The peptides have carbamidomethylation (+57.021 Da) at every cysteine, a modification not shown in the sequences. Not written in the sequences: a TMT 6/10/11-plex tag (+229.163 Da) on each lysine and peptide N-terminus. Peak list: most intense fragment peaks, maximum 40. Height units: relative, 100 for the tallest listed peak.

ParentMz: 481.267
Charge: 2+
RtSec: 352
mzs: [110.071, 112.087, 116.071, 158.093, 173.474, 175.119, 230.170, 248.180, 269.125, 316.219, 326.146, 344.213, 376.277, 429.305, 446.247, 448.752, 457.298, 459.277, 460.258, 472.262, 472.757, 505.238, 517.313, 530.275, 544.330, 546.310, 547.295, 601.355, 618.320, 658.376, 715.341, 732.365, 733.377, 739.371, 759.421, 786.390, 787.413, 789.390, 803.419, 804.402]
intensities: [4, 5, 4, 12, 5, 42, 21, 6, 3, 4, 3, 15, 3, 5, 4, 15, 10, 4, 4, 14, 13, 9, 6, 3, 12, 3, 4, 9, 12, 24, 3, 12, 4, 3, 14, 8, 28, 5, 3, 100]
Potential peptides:
1. NLSGGER: 0.98
Modified residues: only the fixed ones
Elemental formula: C36[13C]4H69N12[15N]O14
Calculated monoisotopic mass: 960.5191 Da
Intensity explained: 54%
Bonds covered: 6 of 6
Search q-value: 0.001
Protein match: ABC transporter domain-containing protein (CHLRE_07g335400v5, A8JCJ9)
Location: 253-259
Taxon: Chlamydomonas reinhardtii
Observed mass: 960.519 Da
Annotation:
  112.087 R-NH3 immonium
  158.093 y1-NH3
  175.119 y1
  230.170 cleaved tag
  316.219 a1
  344.213 b1
  429.305 a2
  457.298 b2
  472.262 prec-H2O++
  472.757 prec-NH3++
  505.238 y5
  544.330 b3
  601.355 b4
  618.320 y6
  658.376 b5
  759.421 a6
  787.413 b6

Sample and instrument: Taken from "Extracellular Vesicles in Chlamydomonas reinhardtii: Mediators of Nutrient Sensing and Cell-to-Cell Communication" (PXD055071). Sample origin: Chlamydomonas reinhardtii. Sample conditions: material: extracellular vesicles from culture medium. Proteolysis: trypsin. The spectra come from Orbitrap Fusion, and fragmentation was by HCD.